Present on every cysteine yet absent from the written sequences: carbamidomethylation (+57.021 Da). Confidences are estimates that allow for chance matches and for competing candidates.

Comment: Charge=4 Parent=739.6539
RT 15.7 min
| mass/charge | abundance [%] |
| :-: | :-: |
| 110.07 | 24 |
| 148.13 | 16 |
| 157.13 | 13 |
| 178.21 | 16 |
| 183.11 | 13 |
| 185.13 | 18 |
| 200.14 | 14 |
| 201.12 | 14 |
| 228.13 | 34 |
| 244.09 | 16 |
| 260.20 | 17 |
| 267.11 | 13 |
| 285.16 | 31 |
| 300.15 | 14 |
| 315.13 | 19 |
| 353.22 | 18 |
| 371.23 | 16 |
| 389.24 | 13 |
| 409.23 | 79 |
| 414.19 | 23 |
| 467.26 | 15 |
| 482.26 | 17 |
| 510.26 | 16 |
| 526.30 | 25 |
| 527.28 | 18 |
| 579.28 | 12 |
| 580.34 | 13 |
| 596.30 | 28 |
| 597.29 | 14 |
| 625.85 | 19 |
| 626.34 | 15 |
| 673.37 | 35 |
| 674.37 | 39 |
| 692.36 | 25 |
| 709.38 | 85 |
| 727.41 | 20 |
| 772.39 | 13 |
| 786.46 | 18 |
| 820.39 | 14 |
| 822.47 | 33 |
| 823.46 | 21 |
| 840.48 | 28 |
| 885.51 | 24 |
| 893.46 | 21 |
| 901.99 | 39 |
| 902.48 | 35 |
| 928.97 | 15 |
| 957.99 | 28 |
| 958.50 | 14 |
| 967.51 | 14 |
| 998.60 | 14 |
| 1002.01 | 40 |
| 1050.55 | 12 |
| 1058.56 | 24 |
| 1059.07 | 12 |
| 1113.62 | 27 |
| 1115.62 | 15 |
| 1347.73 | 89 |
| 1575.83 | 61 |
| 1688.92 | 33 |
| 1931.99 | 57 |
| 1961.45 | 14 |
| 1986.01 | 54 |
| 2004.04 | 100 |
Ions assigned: Imm-H (110.07), int. LA-CO (157.13), int. IS-H2O (183.11), int. LA (185.13), a2 (200.14), int. IS (201.12), b2 (228.13), int. EN (244.09), y2 (260.20), int. HE (267.11), b3 (285.16), int. GLE (300.15), int. AEN (315.13), y3-H2O (371.23), y3 (389.24), b5-NH3 (510.26), y4 (526.30), b5 (527.28), y10^2 (625.85), y5 (673.37), y11^2 (674.37), b7-H2O (709.38), b7 (727.41), y6 (786.46), b8-H2O (822.47), b8-NH3 (823.46), b8 (840.48), y7 (885.51), y15-NH3^2 (893.46), y15^2 (901.99), y16-NH3^2 (957.99), y8 (998.60), y17^2 (1002.01), y18^2 (1058.56), y9 (1113.62), y11 (1347.73), y13 (1575.83), y14 (1688.92), y16 (1931.99), y17-NH3 (1986.01)
Matches:
- LNGLEISILAENLNNPHDIVIFHELK	99%
PTMs: none
Formula: C134H215N35O40
Theoretical neutral mass: 2954.5866 Da
Bond coverage: 20 of 25
Precursor neutral mass: 2954.586 Da

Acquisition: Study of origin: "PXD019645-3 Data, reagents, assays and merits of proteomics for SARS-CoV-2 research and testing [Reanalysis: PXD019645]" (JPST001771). The sample: material: cells. Cleavage enzyme: trypsin. Instrument of acquisition: Orbitrap Fusion Lumos.